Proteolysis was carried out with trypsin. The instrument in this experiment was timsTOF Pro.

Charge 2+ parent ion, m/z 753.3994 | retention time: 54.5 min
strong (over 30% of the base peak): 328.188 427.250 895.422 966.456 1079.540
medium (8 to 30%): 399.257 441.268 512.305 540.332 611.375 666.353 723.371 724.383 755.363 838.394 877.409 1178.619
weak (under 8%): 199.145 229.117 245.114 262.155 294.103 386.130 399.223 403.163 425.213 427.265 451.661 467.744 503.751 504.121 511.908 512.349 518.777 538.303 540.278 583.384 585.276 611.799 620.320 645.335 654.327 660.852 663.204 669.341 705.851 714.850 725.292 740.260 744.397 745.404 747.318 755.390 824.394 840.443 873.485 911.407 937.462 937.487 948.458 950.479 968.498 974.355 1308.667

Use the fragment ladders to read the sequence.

The precursor ion at m/z 753.3994 carries charge 2+, so its neutral mass is 1504.784 Da.

y series, read from the C-terminus, starting from water plus a proton (19.018):
y2 262.155: +243.137 = a gap (could be D + K, or R + S, in either order)
y3 425.213: +163.058 = Y
y4 538.303: +113.090 = L/I
y5 666.353: +128.050 = Q
y6 723.371: +57.018 = G
y7 838.394: +115.023 = D
y8 895.422: +57.028 = G
y9 966.456: +71.034 = A
y10 1079.540: +113.084 = L/I
y11 1178.619: +99.079 = V
How far from the last y ion to MH+? 327.17 = a stretch of undetermined residues

Reading the b ions from the N-terminus, with a proton (1.007) as the start:
b2 199.145: +198.138 = a gap consistent with V + V
b3 328.188: +129.043 = E
b4 427.250: +99.062 = V
b5 540.332: +113.082 = L/I
b6 611.375: +71.043 = A
b 840.443: +229.068 = a gap (could be D + N, in either order)
b 968.498: +128.055 = Q

Partial sequence: (198.138 Da)EVLAGDGQLY(243.137 Da). Mass does not tell L from I, so L stands for either.

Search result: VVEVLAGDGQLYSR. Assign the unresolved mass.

198.138 = VV (calculated 198.137)
243.137 = SR (calculated 243.133)
The peptide's calculated mass is 1504.789 Da.

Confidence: very strong
Fragment assignments: {"b2": 199.145, "int VE": 229.117, "y2": 262.155, "b3": 328.188, "a4": 399.257, "y3": 425.213, "b4": 427.250, "int VEVL": 441.268, "y4": 538.303, "y10^2+": 540.278, "b5": 540.332, "b6": 611.375, "y12-18^2+": 645.335, "y12^2+": 654.327, "y5": 666.353, "y6": 723.371, "precursor-18^2+": 744.397, "y7": 838.394, "b9": 840.443, "y8-18": 877.409, "y8": 895.422, "y9-18": 948.458, "b10-18": 950.479, "y9": 966.456, "b10": 968.498, "y10": 1079.540, "y11": 1178.619}